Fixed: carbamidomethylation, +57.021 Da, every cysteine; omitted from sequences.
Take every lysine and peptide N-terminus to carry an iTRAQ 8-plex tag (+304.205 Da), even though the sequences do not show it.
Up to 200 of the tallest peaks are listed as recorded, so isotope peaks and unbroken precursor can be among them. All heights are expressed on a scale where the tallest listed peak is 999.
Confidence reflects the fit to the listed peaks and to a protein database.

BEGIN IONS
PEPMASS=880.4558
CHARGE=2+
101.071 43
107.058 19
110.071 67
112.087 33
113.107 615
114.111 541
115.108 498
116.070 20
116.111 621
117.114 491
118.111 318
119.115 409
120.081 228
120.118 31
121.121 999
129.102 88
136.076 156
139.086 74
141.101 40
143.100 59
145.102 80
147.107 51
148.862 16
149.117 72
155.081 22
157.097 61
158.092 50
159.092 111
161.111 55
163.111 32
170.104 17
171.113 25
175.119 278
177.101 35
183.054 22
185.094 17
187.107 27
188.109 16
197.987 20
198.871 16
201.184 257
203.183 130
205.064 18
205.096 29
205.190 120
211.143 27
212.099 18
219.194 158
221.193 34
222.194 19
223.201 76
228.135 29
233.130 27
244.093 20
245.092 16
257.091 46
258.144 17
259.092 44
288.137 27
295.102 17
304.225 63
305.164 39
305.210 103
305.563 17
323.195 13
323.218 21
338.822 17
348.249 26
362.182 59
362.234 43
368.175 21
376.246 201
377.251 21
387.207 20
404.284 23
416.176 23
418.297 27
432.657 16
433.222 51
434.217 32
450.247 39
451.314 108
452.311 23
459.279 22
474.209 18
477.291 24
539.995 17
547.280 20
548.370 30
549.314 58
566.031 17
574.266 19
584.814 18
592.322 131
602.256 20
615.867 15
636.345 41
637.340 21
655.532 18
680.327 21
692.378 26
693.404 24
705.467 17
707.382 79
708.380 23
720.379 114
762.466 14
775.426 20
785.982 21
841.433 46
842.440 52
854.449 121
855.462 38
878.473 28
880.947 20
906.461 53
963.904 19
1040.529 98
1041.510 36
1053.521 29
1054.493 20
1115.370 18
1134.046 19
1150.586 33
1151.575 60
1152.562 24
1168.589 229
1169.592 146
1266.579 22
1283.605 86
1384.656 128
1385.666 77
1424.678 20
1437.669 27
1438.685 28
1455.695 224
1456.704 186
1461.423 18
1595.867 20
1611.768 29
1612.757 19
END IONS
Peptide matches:
#1 ATDQWFASVAGFR 0.99
Mods: only the fixed ones
Calculated mass: 1758.8996 Da
Precursor error: -1.5 ppm
Intensity explained: 64%
Backbone bonds with an ion: 10 of 12
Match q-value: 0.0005
Observed mass: 1758.897 Da
Residues whose order the peaks leave open: A10-F12
Explained peaks: 101.071 = Imm-Q, 112.087 = Imm-R-NH3, 113.107 = reporter, 114.111 = reporter, 115.108 = reporter, 116.111 = reporter, 117.114 = reporter, 118.111 = reporter, 119.115 = reporter, 120.118 = reporter, 121.121 = reporter, 158.092 = y1-NH3, 159.092 = Imm-W, 175.119 = y1, 228.135 = int(VAG), 258.144 = int(ASV), 305.164 = y2-NH3, 305.210 = whole tag, 348.249 = a1, 362.182 = y3-NH3, 376.246 = b1, 377.251 = b1 isotope, 433.222 = y4-NH3, 450.247 = y4, 459.279 = b2-H2O, 477.291 = b2, 549.314 = y5, 592.322 = b3, 636.345 = y6, 707.382 = y7, 708.380 = y7 isotope, 720.379 = b4, 854.449 = y8, 906.461 = b5, 1040.529 = y9, 1053.521 = b6, 1150.586 = y10-H2O, 1151.575 = y10-NH3, 1168.589 = y10, 1169.592 = y10 isotope, 1266.579 = y11-NH3, 1283.605 = y11, 1384.656 = y12, 1385.666 = y12 isotope

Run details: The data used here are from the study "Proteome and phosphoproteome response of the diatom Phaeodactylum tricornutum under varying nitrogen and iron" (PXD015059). Biological source: Phaeodactylum tricornutum. Trypsin digestion, iTRAQ 8-plex labelling, fractionation, IMAC phosphopeptide enrichment for phospho runs, LC-MS/MS on LTQ Orbitrap Velos or Velos Pro. Sample conditions: material: cells. Digestion protease: trypsin. Instrument | LTQ Orbitrap Velos.